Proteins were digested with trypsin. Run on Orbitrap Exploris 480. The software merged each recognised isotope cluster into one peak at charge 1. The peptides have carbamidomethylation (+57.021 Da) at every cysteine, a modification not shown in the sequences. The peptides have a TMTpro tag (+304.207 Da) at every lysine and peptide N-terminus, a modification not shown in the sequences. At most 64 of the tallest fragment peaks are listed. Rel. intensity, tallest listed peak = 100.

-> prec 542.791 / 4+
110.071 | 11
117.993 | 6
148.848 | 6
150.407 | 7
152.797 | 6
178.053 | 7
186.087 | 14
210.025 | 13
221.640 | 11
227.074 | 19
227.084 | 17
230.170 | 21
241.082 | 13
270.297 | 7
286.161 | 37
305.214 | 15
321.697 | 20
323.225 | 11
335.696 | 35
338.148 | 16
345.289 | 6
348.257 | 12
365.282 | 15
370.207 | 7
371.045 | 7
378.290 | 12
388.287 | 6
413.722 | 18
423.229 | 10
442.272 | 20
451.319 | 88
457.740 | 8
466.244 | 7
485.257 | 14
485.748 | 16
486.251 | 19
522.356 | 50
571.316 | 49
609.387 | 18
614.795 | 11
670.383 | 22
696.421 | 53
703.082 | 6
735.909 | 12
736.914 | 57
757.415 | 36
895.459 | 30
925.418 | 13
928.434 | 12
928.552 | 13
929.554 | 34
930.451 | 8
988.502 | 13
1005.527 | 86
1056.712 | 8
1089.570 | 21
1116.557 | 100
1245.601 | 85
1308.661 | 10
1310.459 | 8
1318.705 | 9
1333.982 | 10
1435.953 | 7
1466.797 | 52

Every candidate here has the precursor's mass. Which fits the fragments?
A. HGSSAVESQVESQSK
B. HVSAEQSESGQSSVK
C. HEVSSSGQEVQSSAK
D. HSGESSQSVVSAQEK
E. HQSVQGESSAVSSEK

Chosen: C (HEVSSSGQEVQSSAK). Matched b and y fragment ions: 3 for A, 3 for B, 15 for C, 3 for D and 3 for E.

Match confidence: confident, 99%
Peak labels: y1 (451.319); y2 (522.356); y3 (609.387); y4 (696.421); b1 (442.272); b1++ (221.640); b2 (571.316); b2++ (286.161); b3 (670.383); b3++ (335.696); b4 (757.415); b6++ (466.244); b7 (988.502); b8 (1116.557); b9 (1245.601); b4-H2O++ (370.207); b5-H2O++ (413.722); b7-H2O++ (485.748); b9-NH3++ (614.795); int(GQ) (186.087); immonium H (110.071); cleaved tag (305.214); b7-H2O++ isotope (486.251)